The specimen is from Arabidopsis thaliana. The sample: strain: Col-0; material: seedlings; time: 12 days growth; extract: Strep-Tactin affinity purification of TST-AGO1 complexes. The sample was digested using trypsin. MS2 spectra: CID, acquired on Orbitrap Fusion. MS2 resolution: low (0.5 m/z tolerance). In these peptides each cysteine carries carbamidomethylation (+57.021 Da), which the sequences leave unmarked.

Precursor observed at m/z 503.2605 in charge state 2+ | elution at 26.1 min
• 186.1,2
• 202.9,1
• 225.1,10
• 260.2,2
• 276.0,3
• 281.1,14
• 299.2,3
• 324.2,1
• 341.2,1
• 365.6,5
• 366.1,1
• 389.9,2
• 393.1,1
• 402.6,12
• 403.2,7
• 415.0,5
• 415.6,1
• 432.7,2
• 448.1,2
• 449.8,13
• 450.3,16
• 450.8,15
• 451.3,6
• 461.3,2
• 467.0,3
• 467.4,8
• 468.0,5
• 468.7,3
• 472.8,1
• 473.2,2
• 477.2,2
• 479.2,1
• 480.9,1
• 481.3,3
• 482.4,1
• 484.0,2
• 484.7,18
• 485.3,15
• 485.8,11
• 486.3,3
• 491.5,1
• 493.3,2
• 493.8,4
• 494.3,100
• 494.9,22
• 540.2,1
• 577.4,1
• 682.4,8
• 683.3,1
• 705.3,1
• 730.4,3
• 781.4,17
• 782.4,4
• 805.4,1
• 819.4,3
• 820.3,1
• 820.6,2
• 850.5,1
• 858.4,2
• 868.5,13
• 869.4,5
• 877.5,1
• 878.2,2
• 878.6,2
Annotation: b2 225.1; y2 276.0; b7(2+) 365.6; y4 448.1; parent-18(2+) 494.3; y6 682.4; y6 isotope 683.3; b7 730.4; y7 781.4; y7 isotope 782.4; y8 868.5; y8 isotope 869.4
Match: HSVSFATTR
Match confidence: firm, 99%
Also possible: nothing close
Mass error: +2.5 ppm
Matched intensity: 42%
Bonds covered: 5 of 8
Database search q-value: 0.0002